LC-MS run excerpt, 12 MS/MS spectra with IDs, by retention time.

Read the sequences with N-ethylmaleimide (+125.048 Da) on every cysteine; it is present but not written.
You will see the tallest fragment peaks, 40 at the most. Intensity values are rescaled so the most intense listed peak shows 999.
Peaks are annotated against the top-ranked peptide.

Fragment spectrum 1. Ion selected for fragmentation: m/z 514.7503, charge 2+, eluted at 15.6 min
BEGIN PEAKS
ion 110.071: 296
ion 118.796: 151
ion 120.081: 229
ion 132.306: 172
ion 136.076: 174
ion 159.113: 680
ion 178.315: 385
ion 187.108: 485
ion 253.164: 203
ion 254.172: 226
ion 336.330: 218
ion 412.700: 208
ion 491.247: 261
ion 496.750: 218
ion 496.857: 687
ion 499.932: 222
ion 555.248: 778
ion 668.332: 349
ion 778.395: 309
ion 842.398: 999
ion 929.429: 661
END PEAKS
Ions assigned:
| m/z | ion |
|---|---|
| 842.40 | y(8) |
| 555.25 | y(5) |
| 159.11 | a(2) |
| 929.43 | y(9) |
| 187.11 | b(2) |
| 668.33 | y(6) |
| 778.40 | y(8)-CH4SO |
| 491.25 | y(5)-CH4SO |
| 412.70 | y(8)-H2O(2+) |
Peptide call: VSSSLSSSM[Oxidation]K (fairly high)
Modified residues: oxidation on M9
Chemical formula: C40H73N11O18S
Backbone bonds with an ion: 4 of 9

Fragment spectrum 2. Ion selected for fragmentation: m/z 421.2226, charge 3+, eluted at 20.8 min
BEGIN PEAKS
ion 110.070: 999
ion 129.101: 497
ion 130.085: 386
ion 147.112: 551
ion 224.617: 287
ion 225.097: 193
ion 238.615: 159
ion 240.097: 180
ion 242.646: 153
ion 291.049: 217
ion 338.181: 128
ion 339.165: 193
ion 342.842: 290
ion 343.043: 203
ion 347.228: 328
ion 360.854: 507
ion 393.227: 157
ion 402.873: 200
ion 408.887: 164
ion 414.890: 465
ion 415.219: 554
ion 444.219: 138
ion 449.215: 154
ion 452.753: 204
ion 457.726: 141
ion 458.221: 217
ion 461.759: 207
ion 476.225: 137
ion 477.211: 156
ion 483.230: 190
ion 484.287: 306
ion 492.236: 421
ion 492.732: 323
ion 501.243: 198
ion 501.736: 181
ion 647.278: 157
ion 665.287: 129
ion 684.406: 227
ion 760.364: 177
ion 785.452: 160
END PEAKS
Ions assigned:
| m/z | ion |
|---|---|
| 110.07 | Imm-H |
| 415.22 | parent-H2O(3+) |
| 147.11 | y(1) |
| 129.10 | y(1)-H2O |
| 130.09 | y(1)-NH3 |
| 347.23 | y(3) |
| 492.73 | b(9)-H2O(2+) |
| 484.29 | y(4) |
| 684.41 | y(6) |
| 458.22 | b(8)(2+) |
| 461.76 | y(8)(2+) |
| 452.75 | y(8)-H2O(2+) |
| 225.10 | int(HS) |
| 501.74 | b(9)(2+) |
| 760.36 | b(7)-H2O |
| 785.45 | y(7) |
| 647.28 | b(6)-H2O |
| 393.23 | y(7)(2+) |
| 477.21 | b(4) |
| 449.22 | b(8)-H2O(2+) |
| 242.65 | y(4)(2+) |
| 665.29 | b(6) |
| 338.18 | int(VHT) |
Peptide call: [Gln->pyro-Glu]-QEVHTSLHSIK (high)
Modified residues: cyclisation to pyroglutamate on the N-terminus
Chemical formula: C55H88N16O18
Backbone bonds with an ion: 8 of 10

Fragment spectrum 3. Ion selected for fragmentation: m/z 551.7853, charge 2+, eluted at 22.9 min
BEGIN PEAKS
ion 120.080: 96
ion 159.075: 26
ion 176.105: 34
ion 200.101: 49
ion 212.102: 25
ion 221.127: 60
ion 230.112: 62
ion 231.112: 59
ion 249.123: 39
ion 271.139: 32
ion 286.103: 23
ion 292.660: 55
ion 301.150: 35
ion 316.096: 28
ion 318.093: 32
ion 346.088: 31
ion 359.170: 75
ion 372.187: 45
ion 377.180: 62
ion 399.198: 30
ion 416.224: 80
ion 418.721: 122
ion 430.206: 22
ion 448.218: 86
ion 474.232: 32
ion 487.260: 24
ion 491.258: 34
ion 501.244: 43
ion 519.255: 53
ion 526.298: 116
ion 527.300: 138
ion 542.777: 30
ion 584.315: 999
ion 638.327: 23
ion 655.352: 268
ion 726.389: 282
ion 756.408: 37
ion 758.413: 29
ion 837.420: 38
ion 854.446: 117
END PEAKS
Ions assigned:
| m/z | ion |
|---|---|
| 584.32 | y(6) |
| 726.39 | y(8) |
| 655.35 | y(7) |
| 418.72 | y(9)-H2O(2+) |
| 854.45 | y(9) |
| 120.08 | Imm-F |
| 448.22 | b(4) |
| 416.22 | y(4) |
| 359.17 | b(3)-H2O |
| 230.11 | int(TQ) |
| 377.18 | b(3) |
| 221.13 | a(2) |
| 231.11 | b(2)-H2O |
| 292.66 | y(6)(2+) |
| 519.26 | b(5) |
| 200.10 | int(QA) |
| 372.19 | int(TQAA) |
| 501.24 | b(5)-H2O |
| 249.12 | b(2) |
| 837.42 | y(9)-NH3 |
| 301.15 | int(TQA) |
| 491.26 | a(5) |
| 271.14 | int(QAA) |
| 542.78 | parent-H2O(2+) |
| 399.20 | y(4)-NH3 |
| 212.10 | int(TQ-H2O) |
| 487.26 | y(5) |
| 638.33 | y(7)-NH3 |
| 430.21 | b(4)-H2O |
Peptide call: FTQAAPAPSGR (high)
Modified residues: none
Chemical formula: C48H75N15O15
Backbone bonds with an ion: 6 of 10

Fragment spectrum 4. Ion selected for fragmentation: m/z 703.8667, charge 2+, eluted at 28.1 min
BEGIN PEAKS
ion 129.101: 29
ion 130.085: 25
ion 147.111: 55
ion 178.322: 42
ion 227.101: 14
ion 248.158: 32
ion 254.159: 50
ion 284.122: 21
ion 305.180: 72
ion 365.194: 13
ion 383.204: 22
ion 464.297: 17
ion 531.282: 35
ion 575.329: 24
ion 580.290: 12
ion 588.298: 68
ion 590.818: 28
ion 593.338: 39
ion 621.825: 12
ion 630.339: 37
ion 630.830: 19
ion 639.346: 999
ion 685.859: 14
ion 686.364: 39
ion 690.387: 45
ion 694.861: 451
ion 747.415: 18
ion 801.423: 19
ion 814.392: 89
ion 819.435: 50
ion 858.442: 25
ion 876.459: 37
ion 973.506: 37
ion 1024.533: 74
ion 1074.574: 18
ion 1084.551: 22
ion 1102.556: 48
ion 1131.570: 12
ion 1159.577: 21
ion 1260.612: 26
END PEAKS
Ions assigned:
| m/z | ion |
|---|---|
| 639.35 | y(12)(2+) |
| 694.86 | parent-H2O(2+) |
| 814.39 | y(8) |
| 1024.53 | y(10) |
| 305.18 | y(3) |
| 588.30 | y(6) |
| 147.11 | y(1) |
| 254.16 | int(PR) |
| 819.44 | b(7) |
| 1102.56 | b(10) |
| 690.39 | b(6) |
| 593.34 | b(5) |
| 973.51 | b(9) |
| 630.34 | y(12)-H2O(2+) |
| 876.46 | b(8) |
| 531.28 | y(5) |
| 248.16 | y(2) |
| 129.10 | y(1)-H2O |
| 590.82 | y(11)(2+) |
| 1260.61 | b(12) |
| 858.44 | b(8)-H2O |
| 130.09 | y(1)-NH3 |
| 575.33 | b(5)-H2O |
| 1084.55 | b(10)-H2O |
| 383.20 | b(3) |
| 1159.58 | b(11) |
| 284.12 | int(PEG) |
| 801.42 | b(7)-H2O |
| 630.83 | y(12)-NH3(2+) |
| 464.30 | int(PRPL) |
| 227.10 | b(2) |
| 365.19 | b(3)-H2O |
| 580.29 | b(11)(2+) |
| 1131.57 | a(11) |
Peptide call: EPRPLPEGPEGTK (high)
Modified residues: none
Chemical formula: C61H99N17O21
Backbone bonds with an ion: 11 of 12

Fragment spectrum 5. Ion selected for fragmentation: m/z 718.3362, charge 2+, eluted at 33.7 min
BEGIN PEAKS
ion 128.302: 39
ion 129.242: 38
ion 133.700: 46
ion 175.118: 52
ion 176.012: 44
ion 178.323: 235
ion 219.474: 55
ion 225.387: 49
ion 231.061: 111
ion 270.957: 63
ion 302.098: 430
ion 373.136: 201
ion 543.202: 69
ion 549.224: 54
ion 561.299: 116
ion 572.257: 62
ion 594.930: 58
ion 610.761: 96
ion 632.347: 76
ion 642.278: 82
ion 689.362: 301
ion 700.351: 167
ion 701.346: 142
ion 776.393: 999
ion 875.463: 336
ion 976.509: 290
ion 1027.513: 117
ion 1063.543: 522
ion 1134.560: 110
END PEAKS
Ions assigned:
| m/z | ion |
|---|---|
| 776.39 | y(8) |
| 1063.54 | y(11) |
| 302.10 | b(3) |
| 875.46 | y(9) |
| 689.36 | y(7) |
| 976.51 | y(10) |
| 373.14 | b(4) |
| 561.30 | y(5) |
| 231.06 | b(2) |
| 642.28 | b(7)-H2O |
| 632.35 | y(6) |
| 543.20 | b(6)-H2O |
| 175.12 | y(1) |
Peptide call: DDAASTVSGATGVER (high)
Modified residues: none
Chemical formula: C56H94N18O26
Backbone bonds with an ion: 10 of 14

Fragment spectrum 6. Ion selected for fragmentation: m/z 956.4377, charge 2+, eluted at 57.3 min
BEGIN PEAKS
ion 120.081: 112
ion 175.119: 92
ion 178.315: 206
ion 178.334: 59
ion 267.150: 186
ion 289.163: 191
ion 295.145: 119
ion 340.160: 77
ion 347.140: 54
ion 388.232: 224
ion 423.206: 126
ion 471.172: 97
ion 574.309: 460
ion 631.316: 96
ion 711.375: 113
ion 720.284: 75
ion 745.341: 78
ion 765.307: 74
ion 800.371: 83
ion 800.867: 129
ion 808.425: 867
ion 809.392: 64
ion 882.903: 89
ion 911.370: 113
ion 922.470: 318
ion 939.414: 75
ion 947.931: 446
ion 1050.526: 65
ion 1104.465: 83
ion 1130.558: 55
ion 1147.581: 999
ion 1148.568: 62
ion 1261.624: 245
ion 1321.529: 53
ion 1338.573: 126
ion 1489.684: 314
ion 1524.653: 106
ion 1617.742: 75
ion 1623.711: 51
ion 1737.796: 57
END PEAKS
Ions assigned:
| m/z | ion |
|---|---|
| 1147.58 | y(9) |
| 808.43 | y(6) |
| 574.31 | y(4) |
| 947.93 | parent-NH3(2+) |
| 922.47 | y(7) |
| 1489.68 | y(11) |
| 1261.62 | y(10) |
| 388.23 | y(3) |
| 289.16 | y(2) |
| 267.15 | a(2) |
| 800.87 | y(12)-NH3(2+) |
| 1338.57 | b(10) |
| 423.21 | b(3) |
| 295.15 | b(2) |
| 711.38 | y(5) |
| 120.08 | Imm-F |
| 1524.65 | b(11) |
| 631.32 | y(10)(2+) |
| 175.12 | y(1) |
| 882.90 | y(13)(2+) |
| 1104.47 | b(8) |
| 745.34 | y(11)(2+) |
| 340.16 | int(NPQ) |
| 1617.74 | y(12) |
| 765.31 | b(5) |
| 1050.53 | y(8) |
| 1130.56 | y(9)-NH3 |
| 1623.71 | b(12) |
Peptide call: FFQCNPQNPHWVNR (high)
Modified residues: only the fixed ones
Chemical formula: C87H118N26O22S
Backbone bonds with an ion: 13 of 13

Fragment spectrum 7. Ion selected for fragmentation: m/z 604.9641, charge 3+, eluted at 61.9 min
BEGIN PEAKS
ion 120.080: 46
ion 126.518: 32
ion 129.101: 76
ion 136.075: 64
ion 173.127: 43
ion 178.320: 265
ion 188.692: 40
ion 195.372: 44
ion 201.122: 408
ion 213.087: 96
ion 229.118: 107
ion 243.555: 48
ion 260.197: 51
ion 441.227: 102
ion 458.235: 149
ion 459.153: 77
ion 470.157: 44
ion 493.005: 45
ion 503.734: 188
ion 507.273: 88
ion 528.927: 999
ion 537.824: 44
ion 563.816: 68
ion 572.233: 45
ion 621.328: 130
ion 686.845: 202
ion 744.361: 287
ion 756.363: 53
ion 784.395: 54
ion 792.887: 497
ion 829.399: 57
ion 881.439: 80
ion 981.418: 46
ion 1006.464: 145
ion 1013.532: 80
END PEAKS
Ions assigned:
| m/z | ion |
|---|---|
| 528.93 | y(14)(3+) |
| 792.89 | y(14)(2+) |
| 201.12 | a(2) |
| 744.36 | y(13)(2+) |
| 686.85 | y(12)(2+) |
| 458.24 | y(4) |
| 621.33 | y(11)(2+) |
| 229.12 | b(2) |
| 213.09 | int(PD) |
| 507.27 | y(9)(2+) |
| 1013.53 | y(9) |
| 459.15 | int(PDMD) |
| 563.82 | y(10)(2+) |
| 572.23 | b(5) |
Peptide call: DLPDMDIAINEKPEGR (fairly high)
Modified residues: none
Chemical formula: C76H125N21O28S
Backbone bonds with an ion: 7 of 15

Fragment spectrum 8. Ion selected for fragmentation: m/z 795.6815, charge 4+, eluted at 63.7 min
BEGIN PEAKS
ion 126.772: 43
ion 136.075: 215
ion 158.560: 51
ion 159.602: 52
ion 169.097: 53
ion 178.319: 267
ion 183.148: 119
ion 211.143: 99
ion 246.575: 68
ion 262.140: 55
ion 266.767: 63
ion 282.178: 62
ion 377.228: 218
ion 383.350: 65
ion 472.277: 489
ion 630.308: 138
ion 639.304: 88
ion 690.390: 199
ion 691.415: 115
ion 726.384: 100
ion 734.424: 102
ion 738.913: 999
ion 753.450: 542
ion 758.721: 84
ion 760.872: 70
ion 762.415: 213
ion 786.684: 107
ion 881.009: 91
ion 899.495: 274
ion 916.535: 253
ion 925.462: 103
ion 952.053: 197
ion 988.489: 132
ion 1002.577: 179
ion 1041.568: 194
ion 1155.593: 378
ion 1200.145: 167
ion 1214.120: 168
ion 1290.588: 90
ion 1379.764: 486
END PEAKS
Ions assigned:
| m/z | ion |
|---|---|
| 753.45 | y(7) |
| 472.28 | y(4) |
| 1155.59 | b(23)-H2O(2+) |
| 916.54 | y(18)(2+) |
| 377.23 | y(7)(2+) |
| 952.05 | y(19)(2+) |
| 1002.58 | y(20)(2+) |
| 1214.12 | b(24)(2+) |
| 630.31 | b(12)-H2O(2+) |
| 988.49 | b(9) |
| 726.38 | b(7) |
| 881.01 | y(17)(2+) |
| 639.30 | b(12)(2+) |
| 760.87 | b(15)(2+) |
| 262.14 | y(2) |
| 169.10 | int(PA) |
Peptide call: KRPAASDFDSTTAATPRPVLASSVPAIPLDK (fairly high)
Modified residues: none
Chemical formula: C140H231N39O45
Backbone bonds with an ion: 10 of 30
Probable co-eluting peptide: IPPQLAAPELVQTGR [z=2] - b(2) 211.14, b(7) 691.42, y(8) 899.50, y(10) 1041.57, y(13) 1379.76

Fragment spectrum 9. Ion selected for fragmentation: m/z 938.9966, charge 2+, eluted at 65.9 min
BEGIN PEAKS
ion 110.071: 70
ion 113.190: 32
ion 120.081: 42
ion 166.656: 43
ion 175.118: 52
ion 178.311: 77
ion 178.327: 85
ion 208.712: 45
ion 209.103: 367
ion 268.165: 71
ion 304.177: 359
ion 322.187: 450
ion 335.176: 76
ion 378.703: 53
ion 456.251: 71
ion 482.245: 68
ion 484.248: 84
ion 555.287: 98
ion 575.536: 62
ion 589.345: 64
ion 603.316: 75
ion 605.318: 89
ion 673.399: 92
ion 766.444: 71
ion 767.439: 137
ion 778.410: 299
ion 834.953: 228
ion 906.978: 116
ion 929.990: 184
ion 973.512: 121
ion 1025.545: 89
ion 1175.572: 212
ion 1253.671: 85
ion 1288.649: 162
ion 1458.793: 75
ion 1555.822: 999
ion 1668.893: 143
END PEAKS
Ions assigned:
| m/z | ion |
|---|---|
| 1555.82 | y(15) |
| 322.19 | b(3) |
| 209.10 | b(2) |
| 304.18 | b(3)-H2O |
| 778.41 | y(15)(2+) |
| 834.95 | y(16)(2+) |
| 1175.57 | y(11) |
| 929.99 | parent-H2O(2+) |
| 1288.65 | y(12) |
| 1668.89 | y(16) |
| 973.51 | y(9) |
| 673.40 | y(6) |
| 268.17 | int(LPG) |
| 110.07 | Imm-H |
| 589.35 | b(6) |
| 175.12 | y(1) |
Peptide call: HALPGLLSDANDSNALIR (fairly high)
Modified residues: none
Chemical formula: C80H133N25O27
Backbone bonds with an ion: 7 of 17

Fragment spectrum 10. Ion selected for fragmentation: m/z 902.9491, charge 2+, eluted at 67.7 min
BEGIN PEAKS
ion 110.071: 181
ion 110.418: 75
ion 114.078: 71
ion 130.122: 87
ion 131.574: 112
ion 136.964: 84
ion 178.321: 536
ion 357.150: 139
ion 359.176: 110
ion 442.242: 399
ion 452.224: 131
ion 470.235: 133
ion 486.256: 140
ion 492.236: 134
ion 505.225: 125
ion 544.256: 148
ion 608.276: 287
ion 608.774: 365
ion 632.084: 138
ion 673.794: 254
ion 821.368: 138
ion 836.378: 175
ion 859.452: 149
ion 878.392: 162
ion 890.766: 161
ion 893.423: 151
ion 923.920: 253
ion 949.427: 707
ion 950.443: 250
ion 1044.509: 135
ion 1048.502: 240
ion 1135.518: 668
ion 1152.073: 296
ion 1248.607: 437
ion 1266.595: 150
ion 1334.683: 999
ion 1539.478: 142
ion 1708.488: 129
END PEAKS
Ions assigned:
| m/z | ion |
|---|---|
| 949.43 | y(9) |
| 1135.52 | y(11) |
| 1248.61 | y(12) |
| 1048.50 | y(10) |
| 878.39 | y(8) |
| 492.24 | y(4) |
Peptide call: LASDGLLSVAEGAEETSR (fairly high)
Modified residues: none
Chemical formula: C74H125N21O31
Backbone bonds with an ion: 6 of 17

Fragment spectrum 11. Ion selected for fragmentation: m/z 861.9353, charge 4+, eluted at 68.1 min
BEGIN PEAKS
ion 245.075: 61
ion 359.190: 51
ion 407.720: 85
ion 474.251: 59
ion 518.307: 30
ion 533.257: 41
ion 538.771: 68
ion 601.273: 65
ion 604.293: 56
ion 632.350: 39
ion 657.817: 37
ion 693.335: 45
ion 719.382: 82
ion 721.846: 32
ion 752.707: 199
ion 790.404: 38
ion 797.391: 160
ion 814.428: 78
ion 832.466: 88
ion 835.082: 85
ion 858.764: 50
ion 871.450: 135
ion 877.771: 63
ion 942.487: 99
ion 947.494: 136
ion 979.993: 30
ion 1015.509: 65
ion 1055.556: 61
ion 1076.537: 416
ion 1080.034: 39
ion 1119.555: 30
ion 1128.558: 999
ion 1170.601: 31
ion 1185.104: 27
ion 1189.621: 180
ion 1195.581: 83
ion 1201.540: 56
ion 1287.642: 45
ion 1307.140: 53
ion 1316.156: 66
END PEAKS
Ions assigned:
| m/z | ion |
|---|---|
| 1128.56 | y(21)(2+) |
| 1076.54 | b(9) |
| 752.71 | y(21)(3+) |
| 1189.62 | b(10) |
| 797.39 | b(20)(3+) |
| 947.49 | b(8) |
| 871.45 | y(9) |
| 942.49 | y(10) |
| 832.47 | b(7) |
| 407.72 | y(8)(2+) |
| 835.08 | b(21)(3+) |
| 1195.58 | b(20)(2+) |
| 719.38 | b(6) |
| 814.43 | y(8) |
| 538.77 | b(9)(2+) |
| 1316.16 | b(23)(2+) |
| 1015.51 | y(19)(2+) |
| 877.77 | b(23)(3+) |
| 245.08 | int(DE) |
| 474.25 | b(8)(2+) |
| 604.29 | y(6) |
| 1307.14 | y(24)(2+) |
| 359.19 | y(3) |
| 858.76 | b(22)(3+) |
| 1287.64 | b(22)(2+) |
| 533.26 | y(5) |
| 632.35 | b(5) |
| 1080.03 | y(20)(2+) |
| 790.40 | y(22)(3+) |
| 1170.60 | y(12) |
| 1119.56 | y(21)-H2O(2+) |
| 979.99 | y(18)(2+) |
| 518.31 | b(4) |
| 1185.10 | y(22)(2+) |
Peptide call: RVYVNSIDEIPEAHRPCAVDLAGPLASSPDK (high)
Modified residues: only the fixed ones
Chemical formula: C150H238N42O49S
Backbone bonds with an ion: 18 of 30

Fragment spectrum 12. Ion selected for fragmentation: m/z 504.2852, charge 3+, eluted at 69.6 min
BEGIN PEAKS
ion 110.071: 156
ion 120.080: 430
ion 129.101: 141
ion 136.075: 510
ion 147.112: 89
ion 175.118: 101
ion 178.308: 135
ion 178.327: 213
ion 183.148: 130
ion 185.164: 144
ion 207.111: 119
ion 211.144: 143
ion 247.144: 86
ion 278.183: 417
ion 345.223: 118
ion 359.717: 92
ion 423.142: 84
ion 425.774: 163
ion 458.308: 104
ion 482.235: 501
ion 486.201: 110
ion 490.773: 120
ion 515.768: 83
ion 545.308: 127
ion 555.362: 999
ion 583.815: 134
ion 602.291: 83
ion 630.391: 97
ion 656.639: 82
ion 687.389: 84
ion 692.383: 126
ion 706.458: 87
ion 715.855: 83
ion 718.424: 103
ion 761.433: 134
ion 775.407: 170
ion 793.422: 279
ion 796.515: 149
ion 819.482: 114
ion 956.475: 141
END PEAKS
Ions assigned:
| m/z | ion |
|---|---|
| 555.36 | y(5) |
| 136.08 | Imm-Y |
| 120.08 | Imm-F |
| 278.18 | y(5)(2+) |
| 793.42 | b(7) |
| 775.41 | b(7)-H2O |
| 211.14 | int(PL) |
| 956.48 | b(8) |
| 583.82 | b(10)(2+) |
| 183.15 | int(PL-CO) |
| 545.31 | b(5) |
| 692.38 | b(6) |
| 345.22 | y(3) |
| 819.48 | y(7) |
| 458.31 | y(4) |
| 718.42 | y(6) |
| 175.12 | y(1) |
| 359.72 | y(6)(2+) |
| 247.14 | int(VF) |
Peptide call: KYGPVFTYPLLGR (high)
Modified residues: none
Chemical formula: C74H111N17O17
Backbone bonds with an ion: 7 of 12

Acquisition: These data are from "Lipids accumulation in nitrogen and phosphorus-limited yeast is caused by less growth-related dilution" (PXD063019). Organisms in this study: Yarrowia lipolytica and Rhodotorula toruloides. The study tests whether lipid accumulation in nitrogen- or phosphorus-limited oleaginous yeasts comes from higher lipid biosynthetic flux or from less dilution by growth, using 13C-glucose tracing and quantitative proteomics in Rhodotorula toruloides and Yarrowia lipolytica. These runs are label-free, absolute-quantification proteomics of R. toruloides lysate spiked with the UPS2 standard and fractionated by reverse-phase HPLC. The sample: strain: IFO0880; material: cells; method: label-free data-dependent acquisition, Orbitrap Fusion Lumos. Protein cleavage by trypsin. Dissociation method: HCD.